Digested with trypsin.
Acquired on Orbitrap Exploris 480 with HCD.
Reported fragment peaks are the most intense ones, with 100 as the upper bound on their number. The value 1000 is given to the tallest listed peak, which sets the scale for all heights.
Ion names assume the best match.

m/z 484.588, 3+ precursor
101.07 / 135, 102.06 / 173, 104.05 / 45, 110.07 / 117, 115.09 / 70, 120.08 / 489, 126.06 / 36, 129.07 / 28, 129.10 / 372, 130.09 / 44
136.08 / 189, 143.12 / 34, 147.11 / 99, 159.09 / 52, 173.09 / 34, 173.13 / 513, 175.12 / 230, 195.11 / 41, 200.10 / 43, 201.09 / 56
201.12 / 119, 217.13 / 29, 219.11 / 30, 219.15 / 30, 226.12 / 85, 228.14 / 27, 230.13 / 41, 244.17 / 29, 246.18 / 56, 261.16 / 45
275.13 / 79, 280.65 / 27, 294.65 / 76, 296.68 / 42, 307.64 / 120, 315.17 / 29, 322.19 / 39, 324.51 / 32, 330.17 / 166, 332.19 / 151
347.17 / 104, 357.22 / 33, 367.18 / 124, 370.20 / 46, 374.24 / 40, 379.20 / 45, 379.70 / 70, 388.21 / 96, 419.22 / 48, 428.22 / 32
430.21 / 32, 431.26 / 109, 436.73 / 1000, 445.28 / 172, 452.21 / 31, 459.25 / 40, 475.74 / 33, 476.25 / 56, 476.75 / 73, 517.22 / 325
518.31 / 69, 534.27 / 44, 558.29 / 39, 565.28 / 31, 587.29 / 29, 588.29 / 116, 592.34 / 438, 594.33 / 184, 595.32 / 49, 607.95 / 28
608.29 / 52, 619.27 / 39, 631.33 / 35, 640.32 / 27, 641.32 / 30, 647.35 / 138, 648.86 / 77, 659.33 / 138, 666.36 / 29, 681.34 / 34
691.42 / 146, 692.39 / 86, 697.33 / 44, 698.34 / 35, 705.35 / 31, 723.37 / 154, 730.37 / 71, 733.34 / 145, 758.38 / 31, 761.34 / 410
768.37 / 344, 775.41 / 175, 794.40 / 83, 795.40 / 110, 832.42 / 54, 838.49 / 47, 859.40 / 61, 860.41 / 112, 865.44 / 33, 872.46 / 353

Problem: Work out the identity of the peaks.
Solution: y1 +K 147.11 | y2 +V 246.18 | y3 +Q 374.24 | y4 +A 445.28 | y5 +F 592.34 | y5(2+) 296.68 | y6 +V 691.42 | b5 517.22 | b6(2+) +P 307.64 | b7 +F 761.34 | b8 +V 860.41 | y1-H2O 129.10 | y1-NH3 130.09 | y3-NH3 357.22 | a7 733.34 | a8 832.42 | internal FAQ 347.17 | imm Q 101.07 | imm M 104.05 | imm F 120.08

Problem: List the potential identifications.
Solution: MRDGGPFVFAQVK
Reliability: confident, 99%
Likely interfering peptide: HHLAEAAEYVGQK (3+, m/z 484.91): b2 275.13 | y3 332.19 | b3 388.21 | y4 431.26 | b5 588.29 | y5 594.33 | b6 659.33 | y6 723.37 | b7 730.37 | y7 794.40 | b8 859.40 | y8 865.44